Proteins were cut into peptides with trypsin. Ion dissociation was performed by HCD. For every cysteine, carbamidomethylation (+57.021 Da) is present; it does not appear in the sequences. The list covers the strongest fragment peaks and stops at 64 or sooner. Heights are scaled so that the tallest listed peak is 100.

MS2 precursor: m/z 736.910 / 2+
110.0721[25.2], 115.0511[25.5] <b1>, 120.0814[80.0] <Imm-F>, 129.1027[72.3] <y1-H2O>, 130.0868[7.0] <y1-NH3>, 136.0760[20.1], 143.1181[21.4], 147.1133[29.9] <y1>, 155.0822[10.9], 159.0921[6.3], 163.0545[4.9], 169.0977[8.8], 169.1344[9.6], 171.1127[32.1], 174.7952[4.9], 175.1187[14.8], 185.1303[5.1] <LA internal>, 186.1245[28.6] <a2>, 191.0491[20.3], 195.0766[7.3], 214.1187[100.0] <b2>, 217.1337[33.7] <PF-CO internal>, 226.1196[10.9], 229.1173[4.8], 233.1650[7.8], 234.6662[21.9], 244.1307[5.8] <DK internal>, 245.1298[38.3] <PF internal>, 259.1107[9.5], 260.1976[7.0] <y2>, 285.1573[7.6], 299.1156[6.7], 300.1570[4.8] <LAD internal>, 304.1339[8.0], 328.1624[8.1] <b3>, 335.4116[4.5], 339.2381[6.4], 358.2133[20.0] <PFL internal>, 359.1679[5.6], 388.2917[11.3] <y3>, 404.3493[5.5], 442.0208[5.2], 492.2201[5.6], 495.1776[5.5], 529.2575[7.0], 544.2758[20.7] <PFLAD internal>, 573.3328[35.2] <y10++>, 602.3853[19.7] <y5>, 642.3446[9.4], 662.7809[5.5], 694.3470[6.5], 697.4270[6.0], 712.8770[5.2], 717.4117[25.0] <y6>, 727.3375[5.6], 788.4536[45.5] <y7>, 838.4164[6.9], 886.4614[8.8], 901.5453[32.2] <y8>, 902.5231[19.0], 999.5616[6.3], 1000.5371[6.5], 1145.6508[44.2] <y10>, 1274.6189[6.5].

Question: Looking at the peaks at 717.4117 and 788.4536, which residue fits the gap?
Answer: Taking the difference yields 71.0419, in agreement with alanine (A), residue mass 71.0371.

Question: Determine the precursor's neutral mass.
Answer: The m/z less the proton mass (1.00728), all multiplied by 2, is 1471.805 Da.

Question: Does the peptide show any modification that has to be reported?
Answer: Yes. The peptide carries the following: carbamylation on the N-terminus.

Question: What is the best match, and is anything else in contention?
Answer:
1) (carb)-AVNPFLADVDKLK (prob. 99%)

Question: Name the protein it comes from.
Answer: Cytoskeleton-associated protein 5 (CKAP5, Q14008), residues 474 to 486.

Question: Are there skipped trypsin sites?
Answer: 1, located after K11.